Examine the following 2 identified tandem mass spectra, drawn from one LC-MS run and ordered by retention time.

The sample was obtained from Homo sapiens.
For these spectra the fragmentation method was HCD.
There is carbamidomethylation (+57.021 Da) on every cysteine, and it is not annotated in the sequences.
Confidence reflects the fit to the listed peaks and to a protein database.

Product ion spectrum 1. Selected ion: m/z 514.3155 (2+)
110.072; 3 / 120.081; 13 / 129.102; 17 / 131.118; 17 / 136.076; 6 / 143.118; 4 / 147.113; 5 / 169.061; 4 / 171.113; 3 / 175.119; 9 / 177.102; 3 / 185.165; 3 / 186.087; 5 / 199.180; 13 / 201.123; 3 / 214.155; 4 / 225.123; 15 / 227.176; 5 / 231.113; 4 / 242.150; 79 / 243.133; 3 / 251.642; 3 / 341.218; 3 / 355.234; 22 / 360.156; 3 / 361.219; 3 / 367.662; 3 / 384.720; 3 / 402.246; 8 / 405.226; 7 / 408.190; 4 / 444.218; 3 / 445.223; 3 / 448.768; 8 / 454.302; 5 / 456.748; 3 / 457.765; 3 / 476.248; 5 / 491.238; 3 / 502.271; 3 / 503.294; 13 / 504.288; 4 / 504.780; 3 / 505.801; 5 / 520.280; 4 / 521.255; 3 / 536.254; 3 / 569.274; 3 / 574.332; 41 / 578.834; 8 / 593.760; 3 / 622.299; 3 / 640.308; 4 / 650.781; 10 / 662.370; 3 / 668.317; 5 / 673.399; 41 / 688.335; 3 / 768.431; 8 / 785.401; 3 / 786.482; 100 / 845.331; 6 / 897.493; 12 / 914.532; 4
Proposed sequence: LQLVATGAVR
Match confidence: 99%
Mods: none; Observed mass: 1026.616 Da
Labelled peaks: {"786.482": "y8", "242.150": "b2", "673.399": "y7", "574.332": "y6", "355.234": "b3", "225.123": "b2-17", "503.294": "y5", "175.119": "y1", "402.246": "y4", "448.768": "y9-18^2", "505.801": "precursor-17^2", "454.302": "b4", "143.118": "internal VA-28", "214.155": "a2", "171.113": "internal VA", "341.218": "internal QLV"}

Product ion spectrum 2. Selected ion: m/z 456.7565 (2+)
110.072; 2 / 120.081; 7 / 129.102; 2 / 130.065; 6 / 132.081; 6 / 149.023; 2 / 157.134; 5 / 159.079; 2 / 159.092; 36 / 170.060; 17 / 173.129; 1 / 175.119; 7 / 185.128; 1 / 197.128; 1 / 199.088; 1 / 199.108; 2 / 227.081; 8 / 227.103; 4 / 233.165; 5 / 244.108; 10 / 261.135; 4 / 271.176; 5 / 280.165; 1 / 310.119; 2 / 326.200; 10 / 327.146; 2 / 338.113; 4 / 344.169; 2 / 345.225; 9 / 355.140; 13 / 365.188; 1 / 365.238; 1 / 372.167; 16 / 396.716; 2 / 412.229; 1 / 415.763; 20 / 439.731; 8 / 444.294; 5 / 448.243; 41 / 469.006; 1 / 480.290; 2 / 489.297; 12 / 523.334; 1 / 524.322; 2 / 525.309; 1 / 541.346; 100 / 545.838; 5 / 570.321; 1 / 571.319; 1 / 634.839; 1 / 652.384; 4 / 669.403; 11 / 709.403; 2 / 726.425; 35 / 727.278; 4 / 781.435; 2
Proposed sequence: WGQPVGLR
Match confidence: 99%
Mods: none; Observed mass: 911.498 Da
Labelled peaks: {"541.346": "y5", "448.243": "precursor-17^2", "159.092": "imm. W", "726.425": "y7", "372.167": "b3", "355.140": "b3-17", "669.403": "y6", "244.108": "b2", "345.225": "y3", "175.119": "y1", "271.176": "y5^2", "444.294": "y4", "652.384": "y6-17", "344.169": "a3", "524.322": "y5-17", "709.403": "y7-17", "197.128": "internal PV"}